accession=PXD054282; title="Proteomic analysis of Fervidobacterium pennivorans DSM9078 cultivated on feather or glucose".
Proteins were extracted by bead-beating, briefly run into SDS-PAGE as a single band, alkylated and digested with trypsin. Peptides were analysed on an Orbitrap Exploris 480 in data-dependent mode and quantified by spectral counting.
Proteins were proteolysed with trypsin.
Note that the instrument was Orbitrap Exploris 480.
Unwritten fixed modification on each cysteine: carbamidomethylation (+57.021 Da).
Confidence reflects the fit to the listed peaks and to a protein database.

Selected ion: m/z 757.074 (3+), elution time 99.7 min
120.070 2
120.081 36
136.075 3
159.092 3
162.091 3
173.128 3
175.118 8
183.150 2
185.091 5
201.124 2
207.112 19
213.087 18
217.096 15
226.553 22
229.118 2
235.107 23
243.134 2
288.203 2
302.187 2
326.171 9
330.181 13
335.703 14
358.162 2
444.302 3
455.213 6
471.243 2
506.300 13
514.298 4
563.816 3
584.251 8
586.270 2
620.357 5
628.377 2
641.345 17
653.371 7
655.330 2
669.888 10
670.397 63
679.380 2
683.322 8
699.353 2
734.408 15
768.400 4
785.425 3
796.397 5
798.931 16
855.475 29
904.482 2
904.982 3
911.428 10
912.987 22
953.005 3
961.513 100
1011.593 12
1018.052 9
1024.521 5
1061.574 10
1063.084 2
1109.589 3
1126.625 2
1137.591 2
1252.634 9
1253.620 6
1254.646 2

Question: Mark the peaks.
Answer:
  120.081 F immonium
  173.128 int SL-CO
  175.118 y(1)
  185.091 int PD-CO
  201.124 int SL
  207.112 a(2)
  213.087 int PD
  217.096 b(2)-H2O
  229.118 int DL
  235.107 b(2)
  243.134 int LE
  288.203 y(2)
  326.171 int LPD
  330.181 b(3)-H2O
  335.703 y(5)++
  358.162 int DLE
  444.302 y(3)
  455.213 int PDLE
  471.243 int LEEV
  506.300 y(8)++
  563.816 y(9)++
  584.251 int PDLEE
  620.357 y(10)++
  641.345 y(16)+++
  653.371 y(5)-NH3
  669.888 y(11)++
  670.397 y(5)
  683.322 int PDLEEV
  734.408 y(12)++
  768.400 y(6)-NH3
  785.425 y(6)
  798.931 y(13)++
  855.475 y(14)++
  904.482 y(15)-NH3++
  904.982 y(15)-NH3++ 13C
  912.987 y(15)++
  953.005 y(16)-NH3++
  961.513 y(16)++
  1011.593 y(8)
  1018.052 y(17)++
  1061.574 y(18)++
  1109.589 y(9)-NH3
  1126.625 y(9)

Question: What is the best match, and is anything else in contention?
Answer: FSLPDLEEVIDLLDPERLR (0.99)